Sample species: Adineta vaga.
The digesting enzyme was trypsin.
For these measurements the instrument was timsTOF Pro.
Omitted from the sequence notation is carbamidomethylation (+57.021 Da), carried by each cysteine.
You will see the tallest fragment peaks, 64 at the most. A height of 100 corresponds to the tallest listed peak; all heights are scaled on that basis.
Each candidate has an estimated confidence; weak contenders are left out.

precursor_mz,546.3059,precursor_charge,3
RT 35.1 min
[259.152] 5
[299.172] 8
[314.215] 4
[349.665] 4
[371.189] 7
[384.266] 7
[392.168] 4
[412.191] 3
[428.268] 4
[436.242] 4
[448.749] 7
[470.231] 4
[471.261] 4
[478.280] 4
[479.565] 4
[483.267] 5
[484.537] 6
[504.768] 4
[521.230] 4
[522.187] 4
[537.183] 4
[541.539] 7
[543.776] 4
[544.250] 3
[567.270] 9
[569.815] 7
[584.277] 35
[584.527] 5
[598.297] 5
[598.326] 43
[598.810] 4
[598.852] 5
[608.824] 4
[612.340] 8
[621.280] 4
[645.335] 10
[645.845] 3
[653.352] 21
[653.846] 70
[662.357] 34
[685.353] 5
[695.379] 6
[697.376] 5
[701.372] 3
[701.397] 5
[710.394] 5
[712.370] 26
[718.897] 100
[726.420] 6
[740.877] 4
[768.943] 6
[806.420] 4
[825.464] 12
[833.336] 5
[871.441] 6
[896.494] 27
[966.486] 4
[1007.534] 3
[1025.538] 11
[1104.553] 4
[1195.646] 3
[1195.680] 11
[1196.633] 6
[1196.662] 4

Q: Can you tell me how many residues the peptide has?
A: 15 residues in total.

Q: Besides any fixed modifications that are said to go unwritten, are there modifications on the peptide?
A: No modifications to list.

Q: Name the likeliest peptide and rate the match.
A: TVIQGLEALKNEHGK
Estimated probability: 99%

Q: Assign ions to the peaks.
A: y4 (470.23), y5 (584.28), y6 (712.37), y7 (825.46), y8 (896.49), y8++ (448.75), y9 (1025.54), y10++ (569.82), y11 (1195.65), y11++ (598.33), y12++ (662.36), y13++ (718.90), y9-H2O (1007.53), y9-NH3++ (504.77), y12-H2O++ (653.35), y12-NH3++ (653.85), y13-NH3++ (710.39), int(IQG) (299.17)

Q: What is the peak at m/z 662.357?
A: mz=662.357; ion=y12++; description=the last 12 residues (QGLEALKNEHGK), charge 2+

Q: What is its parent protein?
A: Kinesin light chain (EDS130_LOCUS15015, A0A814H0H5, Adineta ricciae), residues 12 to 26; number of other genes with the same peptide: 4.